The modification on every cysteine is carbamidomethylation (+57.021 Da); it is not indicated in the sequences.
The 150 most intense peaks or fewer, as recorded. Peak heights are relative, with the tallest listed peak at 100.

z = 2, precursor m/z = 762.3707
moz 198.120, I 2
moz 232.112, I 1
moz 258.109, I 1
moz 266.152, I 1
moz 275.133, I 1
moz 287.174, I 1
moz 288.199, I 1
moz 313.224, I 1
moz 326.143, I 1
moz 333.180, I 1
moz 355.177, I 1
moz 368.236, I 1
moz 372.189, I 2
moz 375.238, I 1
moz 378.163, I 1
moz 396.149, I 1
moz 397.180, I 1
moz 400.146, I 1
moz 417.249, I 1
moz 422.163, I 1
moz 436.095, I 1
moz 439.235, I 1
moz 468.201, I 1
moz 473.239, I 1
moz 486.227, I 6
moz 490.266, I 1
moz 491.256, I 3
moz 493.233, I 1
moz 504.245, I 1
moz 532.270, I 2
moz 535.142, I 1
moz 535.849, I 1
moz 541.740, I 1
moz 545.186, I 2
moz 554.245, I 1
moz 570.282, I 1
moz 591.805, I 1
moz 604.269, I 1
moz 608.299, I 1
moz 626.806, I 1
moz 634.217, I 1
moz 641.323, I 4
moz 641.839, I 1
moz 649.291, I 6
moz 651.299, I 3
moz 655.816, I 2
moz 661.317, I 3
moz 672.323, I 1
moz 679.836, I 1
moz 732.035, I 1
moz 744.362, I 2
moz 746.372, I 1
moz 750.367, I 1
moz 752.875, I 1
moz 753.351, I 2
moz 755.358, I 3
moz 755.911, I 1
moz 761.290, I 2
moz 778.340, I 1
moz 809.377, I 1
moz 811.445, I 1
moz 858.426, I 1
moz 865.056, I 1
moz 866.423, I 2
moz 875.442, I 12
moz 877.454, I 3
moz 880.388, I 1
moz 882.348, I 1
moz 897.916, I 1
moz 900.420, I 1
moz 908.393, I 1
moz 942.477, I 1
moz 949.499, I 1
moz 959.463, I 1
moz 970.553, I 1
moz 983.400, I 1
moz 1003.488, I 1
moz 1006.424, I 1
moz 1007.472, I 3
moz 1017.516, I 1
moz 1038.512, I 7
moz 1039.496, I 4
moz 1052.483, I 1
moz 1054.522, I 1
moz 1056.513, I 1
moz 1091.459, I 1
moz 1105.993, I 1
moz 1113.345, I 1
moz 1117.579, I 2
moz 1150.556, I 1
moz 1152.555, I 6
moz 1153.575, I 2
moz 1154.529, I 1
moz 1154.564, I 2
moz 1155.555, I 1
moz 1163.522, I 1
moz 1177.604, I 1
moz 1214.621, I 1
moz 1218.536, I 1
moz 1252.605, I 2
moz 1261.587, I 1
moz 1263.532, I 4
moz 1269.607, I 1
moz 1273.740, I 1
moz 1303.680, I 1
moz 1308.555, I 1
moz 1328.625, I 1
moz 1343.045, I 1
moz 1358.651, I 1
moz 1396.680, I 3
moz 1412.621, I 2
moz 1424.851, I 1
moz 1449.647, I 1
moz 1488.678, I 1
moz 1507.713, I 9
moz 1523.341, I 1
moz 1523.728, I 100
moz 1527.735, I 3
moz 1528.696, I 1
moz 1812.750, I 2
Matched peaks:
| m/z | ion |
|---|---|
| 288.20 | y2 |
| 372.19 | b4 |
| 417.25 | y3 |
| 486.23 | b5 |
| 532.27 | y4 |
| 554.25 | b10(2+) |
| 649.29 | b6 |
| 661.32 | y5 |
| 744.36 | b7-18 |
| 753.35 | parent-18(2+) |
| 858.43 | y7-17 |
| 875.44 | y7 |
| 1038.51 | y8 |
| 1152.56 | y9 |
| 1218.54 | b11-18 |
| 1523.73 | parent |
Top hit: AGDKNYITEDELR [good]
Modified residues: none
Calculated mass: 1522.7264 Da
Mass error: +0.3 ppm
Explained intensity: 53%
Bonds covered: 7 of 12
Organism: Mus musculus
Observed mass: 1522.727 Da
Termini: one end was not made by the enzyme

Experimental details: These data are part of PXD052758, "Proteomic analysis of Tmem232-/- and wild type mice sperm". organism=Mus musculus. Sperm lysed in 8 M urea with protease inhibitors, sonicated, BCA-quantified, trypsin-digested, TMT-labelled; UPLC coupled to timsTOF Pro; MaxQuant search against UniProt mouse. Sample details: material: sperm from caudal epididymis; time: 8 weeks old; multiplexed genotypes: Tmem232 knockout and wild type. For digestion, trypsin was used. Acquisition was done on timsTOF Pro. The software merged each recognised isotope cluster into one peak at charge 1.